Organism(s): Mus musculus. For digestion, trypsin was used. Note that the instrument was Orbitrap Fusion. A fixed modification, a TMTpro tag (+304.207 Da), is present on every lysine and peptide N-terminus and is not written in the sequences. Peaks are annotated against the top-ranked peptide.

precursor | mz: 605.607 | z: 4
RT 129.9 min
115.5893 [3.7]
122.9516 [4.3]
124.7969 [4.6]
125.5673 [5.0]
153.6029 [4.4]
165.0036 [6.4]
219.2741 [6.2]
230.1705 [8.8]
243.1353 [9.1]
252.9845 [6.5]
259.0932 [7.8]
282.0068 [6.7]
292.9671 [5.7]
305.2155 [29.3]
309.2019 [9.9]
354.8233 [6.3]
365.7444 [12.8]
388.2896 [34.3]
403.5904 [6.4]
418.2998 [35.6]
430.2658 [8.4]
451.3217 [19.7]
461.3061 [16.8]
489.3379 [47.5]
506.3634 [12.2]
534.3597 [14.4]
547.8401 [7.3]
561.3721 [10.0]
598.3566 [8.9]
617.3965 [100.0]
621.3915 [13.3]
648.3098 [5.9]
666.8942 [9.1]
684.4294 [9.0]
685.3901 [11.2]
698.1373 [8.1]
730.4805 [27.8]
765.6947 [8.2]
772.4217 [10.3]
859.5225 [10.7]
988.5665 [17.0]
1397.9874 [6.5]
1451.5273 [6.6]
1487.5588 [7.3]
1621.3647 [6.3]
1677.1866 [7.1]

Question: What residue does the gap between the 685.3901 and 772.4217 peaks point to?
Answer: Taking the difference yields 87.0316, in agreement with serine (S), residue mass 87.0320.

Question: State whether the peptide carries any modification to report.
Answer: Yes, it is modified: oxidation on M12.

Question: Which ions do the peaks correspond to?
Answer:
y1 451.3217
y2 598.3566
y3 685.3901
y4 772.4217
y6++ 666.8942
b1 418.2998
b2 489.3379
b3 617.3965
b4 730.4805
b5 859.5225
b6 988.5665
y2-CH4SO 534.3597
y3-CH4SO 621.3915
internal-LE 243.1353
internal-EE 259.0932
internal-KQ 561.3721
whole tag 305.2155

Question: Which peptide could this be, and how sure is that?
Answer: IAQLEEVKQSSM(ox)K (confidence 99%)

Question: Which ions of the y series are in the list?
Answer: y1, y2, y3, y4 and y6.